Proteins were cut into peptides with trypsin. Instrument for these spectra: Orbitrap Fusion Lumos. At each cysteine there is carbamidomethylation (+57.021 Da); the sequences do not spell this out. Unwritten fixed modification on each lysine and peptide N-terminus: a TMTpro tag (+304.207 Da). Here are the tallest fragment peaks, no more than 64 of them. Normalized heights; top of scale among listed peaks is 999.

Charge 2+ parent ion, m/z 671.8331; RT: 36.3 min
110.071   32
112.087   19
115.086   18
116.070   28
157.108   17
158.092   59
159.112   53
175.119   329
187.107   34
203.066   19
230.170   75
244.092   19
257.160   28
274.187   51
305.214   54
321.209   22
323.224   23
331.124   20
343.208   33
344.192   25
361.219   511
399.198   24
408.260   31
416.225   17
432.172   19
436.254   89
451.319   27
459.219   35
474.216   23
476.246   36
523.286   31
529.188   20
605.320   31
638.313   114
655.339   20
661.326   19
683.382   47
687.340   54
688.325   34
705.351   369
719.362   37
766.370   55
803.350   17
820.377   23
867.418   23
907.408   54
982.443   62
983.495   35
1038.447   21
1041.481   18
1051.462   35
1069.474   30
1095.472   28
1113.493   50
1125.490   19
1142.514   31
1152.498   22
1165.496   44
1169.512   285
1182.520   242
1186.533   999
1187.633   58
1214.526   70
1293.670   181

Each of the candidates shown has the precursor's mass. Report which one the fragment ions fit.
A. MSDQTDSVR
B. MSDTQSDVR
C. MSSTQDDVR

MSDQTDSVR, candidate A.

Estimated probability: 99%
Matched peaks: 112.087 -> Imm-R-NH3, 157.108 -> y1-H2O, 158.092 -> y1-NH3, 159.112 -> internal-SV-CO, 175.119 -> y1, 187.107 -> internal-SV, 203.066 -> internal-SD, 244.092 -> internal-DQ, 257.160 -> y2-NH3, 274.187 -> y2, 305.214 -> cleaved tag, 331.124 -> internal-SDQ, 343.208 -> y3-H2O, 344.192 -> y3-NH3, 361.219 -> y3, 408.260 -> a1, 432.172 -> internal-SDQT, 436.254 -> b1, 459.219 -> y4-NH3, 476.246 -> y4, 523.286 -> b2, 638.313 -> b3, 687.340 -> y6-H2O, 688.325 -> y6-NH3, 705.351 -> y6, 766.370 -> b4, 803.350 -> y7-NH3, 820.377 -> y7, 867.418 -> b5, 907.408 -> y8, 982.443 -> b6, 1041.481 -> a7, 1051.462 -> b7-H2O, 1069.474 -> b7